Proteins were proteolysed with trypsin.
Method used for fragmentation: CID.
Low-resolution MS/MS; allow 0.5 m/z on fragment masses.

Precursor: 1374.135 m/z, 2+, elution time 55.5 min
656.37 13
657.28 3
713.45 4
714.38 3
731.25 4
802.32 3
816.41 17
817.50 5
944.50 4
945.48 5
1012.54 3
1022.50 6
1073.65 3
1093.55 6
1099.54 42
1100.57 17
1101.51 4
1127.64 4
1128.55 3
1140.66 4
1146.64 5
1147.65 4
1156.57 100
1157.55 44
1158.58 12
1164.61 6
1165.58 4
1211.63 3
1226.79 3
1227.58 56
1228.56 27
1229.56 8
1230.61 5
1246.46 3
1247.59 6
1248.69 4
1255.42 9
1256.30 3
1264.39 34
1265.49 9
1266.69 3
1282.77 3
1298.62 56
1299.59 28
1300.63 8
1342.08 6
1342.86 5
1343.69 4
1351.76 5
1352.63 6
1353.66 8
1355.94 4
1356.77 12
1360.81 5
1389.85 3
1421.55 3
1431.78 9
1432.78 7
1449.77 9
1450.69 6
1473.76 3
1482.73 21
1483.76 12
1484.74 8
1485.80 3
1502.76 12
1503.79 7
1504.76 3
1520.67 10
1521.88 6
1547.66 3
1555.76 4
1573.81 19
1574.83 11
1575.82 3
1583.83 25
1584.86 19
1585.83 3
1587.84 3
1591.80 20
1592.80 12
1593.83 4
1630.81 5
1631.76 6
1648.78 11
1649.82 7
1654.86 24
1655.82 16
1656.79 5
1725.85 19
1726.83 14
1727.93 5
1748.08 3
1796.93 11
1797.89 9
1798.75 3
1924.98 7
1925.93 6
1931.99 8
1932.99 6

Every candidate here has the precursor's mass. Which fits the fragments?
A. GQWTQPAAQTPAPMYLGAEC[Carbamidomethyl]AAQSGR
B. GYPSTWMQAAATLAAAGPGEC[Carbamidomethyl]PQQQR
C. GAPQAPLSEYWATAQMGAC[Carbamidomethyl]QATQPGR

Option B. Count the b and y ions that match: 3 for A, 23 for B and 1 for C.

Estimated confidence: 99%
Identified fragments:
- 656.37: y5
- 657.28: y5 13C
- 816.41: y6
- 817.50: y6 13C
- 945.48: y7
- 1022.50: b9
- 1093.55: b10
- 1099.54: y9
- 1100.57: y9 13C
- 1146.64: b11-H2O
- 1156.57: y10
- 1157.55: y10 13C
- 1164.61: b11
- 1165.58: b11 13C
- 1227.58: y11
- 1228.56: y11 13C
- 1247.59: b12-H2O
- 1264.39: y24²⁺
- 1298.62: y12
- 1299.59: y12 13C
- 1352.63: y13-NH3
- 1431.78: b14-H2O
- 1449.77: b14
- 1450.69: b14 13C
- 1482.73: y14
- 1483.76: y14 13C
- 1502.76: b15-H2O
- 1520.67: b15
- 1573.81: b16-H2O
- 1574.83: b16-H2O 13C
- 1583.83: y15
- 1584.86: y15 13C
- 1591.80: b16
- 1592.80: b16 13C
- 1630.81: b17-H2O
- 1631.76: b17-NH3
- 1648.78: b17
- 1649.82: b17 13C
- 1654.86: y16
- 1655.82: y16 13C
- 1725.85: y17
- 1726.83: y17 13C
- 1796.93: y18
- 1797.89: y18 13C
- 1924.98: y19
- 1925.93: y19 13C
- 1931.99: b20
- 1932.99: b20 13C